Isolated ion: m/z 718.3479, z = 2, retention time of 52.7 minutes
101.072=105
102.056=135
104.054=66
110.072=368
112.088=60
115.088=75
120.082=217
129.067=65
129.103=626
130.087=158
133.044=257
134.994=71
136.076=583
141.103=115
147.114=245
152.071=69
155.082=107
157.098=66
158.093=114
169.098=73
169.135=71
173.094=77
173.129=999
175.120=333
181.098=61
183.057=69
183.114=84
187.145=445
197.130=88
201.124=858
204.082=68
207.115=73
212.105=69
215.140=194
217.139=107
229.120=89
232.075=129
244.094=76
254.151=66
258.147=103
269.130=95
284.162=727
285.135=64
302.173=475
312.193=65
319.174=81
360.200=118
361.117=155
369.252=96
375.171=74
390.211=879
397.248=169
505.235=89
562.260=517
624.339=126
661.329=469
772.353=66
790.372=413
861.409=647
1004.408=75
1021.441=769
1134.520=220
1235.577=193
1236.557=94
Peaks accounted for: 175.120 y1, 319.174 y3, 390.211 y4, 505.235 y5, 562.260 y6, 661.329 y7, 790.372 y8, 861.409 y9, 1021.441 y10, 1134.520 y11, 1235.577 y12, 201.124 b2, 302.173 b3, 158.093 y1-17, 1004.408 y10-17, 183.114 b2-18, 284.162 b3-18, 397.248 b4-18, 173.129 a2, 101.072 int AG-28, 129.067 int AG, 129.103 int VG-28, 157.098 int VG, 187.145 int IT-28, 197.130 int IT-18, 204.082 int C[+57.0215]A-28, 215.140 int IT, 229.120 int EV, 232.075 int C[+57.0215]A, 244.094 int GDA, 361.117 int C[+57.0215]AE, 375.171 int TLC[+57.0215], 102.056 E immonium, 112.088 R-17 immonium, 133.044 C(cam) immonium
Proposed peptide: SITLC[+57.0215]AEVGDAGSR
ID confidence: near certain, 99%
Calculated monoisotopic mass: 1434.6773 Da
Precursor error: +2.8 ppm
Explained intensity: 75%
Bond coverage: 11 of 13
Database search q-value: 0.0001
Measured neutral mass: 1434.681 Da
Residues the ladder does not order: S1-I2, G12-S13

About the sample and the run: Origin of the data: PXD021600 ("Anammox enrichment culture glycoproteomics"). Species in the dataset: Candidatus Kuenenia stuttgartensis and Candidatus Brocadia sapporoensis. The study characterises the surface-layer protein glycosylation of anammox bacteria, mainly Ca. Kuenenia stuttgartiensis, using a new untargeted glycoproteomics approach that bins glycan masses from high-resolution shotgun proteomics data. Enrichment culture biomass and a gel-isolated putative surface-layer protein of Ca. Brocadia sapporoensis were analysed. Recorded for this sample: material: enrichment culture biomass. For digestion, trypsin was used. These are HCD spectra acquired on Q Exactive.